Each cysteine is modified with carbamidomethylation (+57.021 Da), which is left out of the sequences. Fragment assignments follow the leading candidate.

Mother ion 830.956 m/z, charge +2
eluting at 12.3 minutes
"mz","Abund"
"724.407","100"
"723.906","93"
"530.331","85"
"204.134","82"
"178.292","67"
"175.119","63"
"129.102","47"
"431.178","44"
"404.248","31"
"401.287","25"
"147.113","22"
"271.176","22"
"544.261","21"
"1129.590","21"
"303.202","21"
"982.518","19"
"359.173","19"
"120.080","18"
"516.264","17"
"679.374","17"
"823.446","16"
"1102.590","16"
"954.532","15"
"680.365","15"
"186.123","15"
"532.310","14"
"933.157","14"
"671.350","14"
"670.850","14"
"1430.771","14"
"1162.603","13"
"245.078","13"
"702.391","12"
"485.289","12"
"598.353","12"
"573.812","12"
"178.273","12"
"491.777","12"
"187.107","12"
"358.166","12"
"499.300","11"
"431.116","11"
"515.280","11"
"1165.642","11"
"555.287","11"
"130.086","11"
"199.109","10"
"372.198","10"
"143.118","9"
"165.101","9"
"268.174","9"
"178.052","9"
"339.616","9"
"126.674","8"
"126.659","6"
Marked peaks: [(147.11, "y1 +K"), (204.13, "y2 +G"), (303.20, "y3 +V"), (404.25, "y4 +T"), (532.31, "y5 +Q"), (679.37, "y6 +F"), (1162.60, "y11"), (723.91, "y13++ +KR"), (499.30, "b4"), (982.52, "b9"), (491.78, "b9++"), (1129.59, "b10 +F"), (129.10, "y1-H2O"), (130.09, "y1-NH3"), (186.12, "y2-H2O"), (515.28, "y5-NH3"), (670.85, "b12-H2O++"), (671.35, "b12-NH3++"), (187.11, "a2"), (954.53, "a9"), (120.08, "immonium F"), (724.41, "y13++ M+1")]
Peptide: VDKRPSEAVFQTVGK [high]
Formula: C73H121N21O23
Calculated mass: 1659.8944 Da
Matched intensity: 49%
Backbone bonds with an ion: 8 of 14
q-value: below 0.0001
Protein: Tudor domain-containing protein 6 (Tdrd6, P61407)
Protein positions: 2082-2096
Organism: Mus musculus

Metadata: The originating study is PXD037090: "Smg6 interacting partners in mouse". Species: Mus musculus. Sample details: material: chromatoid body from testis; genotype: Smg6 germ-cell conditional knockout (Ngn3-Cre); extract: DDX4 immunoprecipitation (chromatoid body isolation). Protein digestion was performed with trypsin. MS2 spectra: HCD, acquired on LTQ Orbitrap Elite.